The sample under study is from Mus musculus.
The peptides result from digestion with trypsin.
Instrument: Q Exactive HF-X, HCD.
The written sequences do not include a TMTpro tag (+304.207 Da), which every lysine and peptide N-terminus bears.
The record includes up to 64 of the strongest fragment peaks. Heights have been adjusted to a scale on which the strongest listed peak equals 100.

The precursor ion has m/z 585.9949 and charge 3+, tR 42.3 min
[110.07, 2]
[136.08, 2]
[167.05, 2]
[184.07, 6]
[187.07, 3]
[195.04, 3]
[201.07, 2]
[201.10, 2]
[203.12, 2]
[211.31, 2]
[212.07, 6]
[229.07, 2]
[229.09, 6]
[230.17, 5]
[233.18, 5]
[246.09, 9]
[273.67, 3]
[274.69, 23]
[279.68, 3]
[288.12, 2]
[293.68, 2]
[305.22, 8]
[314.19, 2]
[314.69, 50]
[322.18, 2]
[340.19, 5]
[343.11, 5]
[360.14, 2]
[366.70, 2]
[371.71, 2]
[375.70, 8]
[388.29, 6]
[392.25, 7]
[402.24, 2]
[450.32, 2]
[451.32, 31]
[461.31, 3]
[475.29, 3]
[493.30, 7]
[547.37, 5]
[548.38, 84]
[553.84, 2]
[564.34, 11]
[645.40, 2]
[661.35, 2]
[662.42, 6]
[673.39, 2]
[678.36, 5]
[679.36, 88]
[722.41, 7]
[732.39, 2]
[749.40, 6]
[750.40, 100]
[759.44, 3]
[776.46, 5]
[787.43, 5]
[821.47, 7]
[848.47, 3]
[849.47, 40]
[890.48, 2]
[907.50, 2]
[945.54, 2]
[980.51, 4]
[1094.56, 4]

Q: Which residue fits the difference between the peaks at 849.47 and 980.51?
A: The spacing of 131.04 matches methionine (M), whose residue mass is 131.04.

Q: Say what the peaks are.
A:
451.32,y1 +K
548.38,y2 +P
274.69,y2^2
662.42,y3 +N
776.46,y4 +N
907.50,y5 +M
392.25,b1 +S
493.30,b2 +T
564.34,b3 +A
679.36,b4 +D
750.40,b5 +A
849.47,b6 +V
980.51,b7 +M
1094.56,b8 +N
645.40,y3-NH3
759.44,y4-NH3
890.48,y5-NH3
475.29,b2-H2O
661.35,b4-H2O
732.39,b5-H2O
722.41,a5
821.47,a6
187.07,internal AD
201.10,internal NN-CO
229.09,internal NN
246.09,internal MN
288.12,internal TAD
360.14,internal MNN
305.22,intact tag

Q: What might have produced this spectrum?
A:
* STADAVMNNPK 0.99

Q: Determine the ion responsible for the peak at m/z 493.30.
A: It is b2 at m/z 493.30: the first 2 residues (ST), charge 1+.